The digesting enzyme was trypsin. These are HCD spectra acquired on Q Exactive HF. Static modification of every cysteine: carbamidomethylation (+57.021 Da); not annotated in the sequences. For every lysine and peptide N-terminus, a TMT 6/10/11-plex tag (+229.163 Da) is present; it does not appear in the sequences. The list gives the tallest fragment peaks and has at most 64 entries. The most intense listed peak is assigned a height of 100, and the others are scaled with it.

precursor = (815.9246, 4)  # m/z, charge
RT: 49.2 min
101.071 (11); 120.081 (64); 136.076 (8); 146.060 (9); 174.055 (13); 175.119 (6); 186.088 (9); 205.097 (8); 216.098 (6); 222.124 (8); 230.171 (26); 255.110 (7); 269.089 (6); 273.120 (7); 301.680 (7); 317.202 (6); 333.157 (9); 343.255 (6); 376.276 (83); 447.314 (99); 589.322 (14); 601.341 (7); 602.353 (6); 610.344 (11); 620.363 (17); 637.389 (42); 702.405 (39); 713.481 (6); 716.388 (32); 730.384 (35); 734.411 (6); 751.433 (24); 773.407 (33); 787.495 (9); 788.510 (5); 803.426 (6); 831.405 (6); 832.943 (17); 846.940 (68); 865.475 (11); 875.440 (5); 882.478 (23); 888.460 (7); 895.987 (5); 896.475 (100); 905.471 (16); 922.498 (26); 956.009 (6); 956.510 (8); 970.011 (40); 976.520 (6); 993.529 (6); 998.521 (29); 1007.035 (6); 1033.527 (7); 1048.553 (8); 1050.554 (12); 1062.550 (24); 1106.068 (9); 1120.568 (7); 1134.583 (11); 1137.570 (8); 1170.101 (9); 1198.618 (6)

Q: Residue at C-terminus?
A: Lysine, written K.

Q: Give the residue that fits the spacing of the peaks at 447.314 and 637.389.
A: Observed difference: 190.075. Matching residue: tryptophan (W) with oxidation to kynurenine. Residue mass: 190.074.

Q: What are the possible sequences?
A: SGPFGQIFRPDNFVFGQSGAGNNW(kyn)AK
Reliability: very likely
Close rivals: nothing close

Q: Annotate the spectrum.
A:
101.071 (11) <Q immonium>; 120.081 (64) <F immonium>; 136.076 (8) <unknown>; 146.060 (9) <unknown>; 174.055 (13) <unknown>; 175.119 (6) <unknown>; 186.088 (9) <internal GQ>; 205.097 (8) <internal FG>; 216.098 (6) <internal QS>; 222.124 (8) <unknown>; 230.171 (26) <whole tag>; 255.110 (7) <internal GQS-H2O>; 269.089 (6) <unknown>; 273.120 (7) <internal GQS>; 301.680 (7) <unknown>; 317.202 (6) <b1>; 333.157 (9) <internal FGQ>; 343.255 (6) <unknown>; 376.276 (83) <y1>; 447.314 (99) <y2>; 589.322 (14) <unknown>; 601.341 (7) <b9-H2O 2+>; 602.353 (6) <unknown>; 610.344 (11) <b9 2+>; 620.363 (17) <y3-NH3>; 637.389 (42) <y3>; 702.405 (39) <unknown>; 713.481 (6) <unknown>; 716.388 (32) <b11 2+>; 730.384 (35) <unknown>; 734.411 (6) <y4-NH3>; 751.433 (24) <y4>; 773.407 (33) <b12 2+>; 787.495 (9) <unknown>; 788.510 (5) <unknown>; 803.426 (6) <b6>; 831.405 (6) <unknown>; 832.943 (17) <unknown>; 846.940 (68) <b13 2+>; 865.475 (11) <y5>; 875.440 (5) <unknown>; 882.478 (23) <unknown>; 888.460 (7) <unknown>; 895.987 (5) <unknown>; 896.475 (100) <b14 2+>; 905.471 (16) <y6-NH3>; 922.498 (26) <y6>; 956.009 (6) <unknown>; 956.510 (8) <unknown>; 970.011 (40) <b15 2+>; 976.520 (6) <unknown>; 993.529 (6) <y7>; 998.521 (29) <b16 2+>; 1007.035 (6) <unknown>; 1033.527 (7) <y8-NH3>; 1048.553 (8) <unknown>; 1050.554 (12) <y8>; 1062.550 (24) <b17 2+>; 1106.068 (9) <b18 2+>; 1120.568 (7) <y9-NH3>; 1134.583 (11) <b19 2+>; 1137.570 (8) <unknown>; 1170.101 (9) <b20 2+>; 1198.618 (6) <unknown>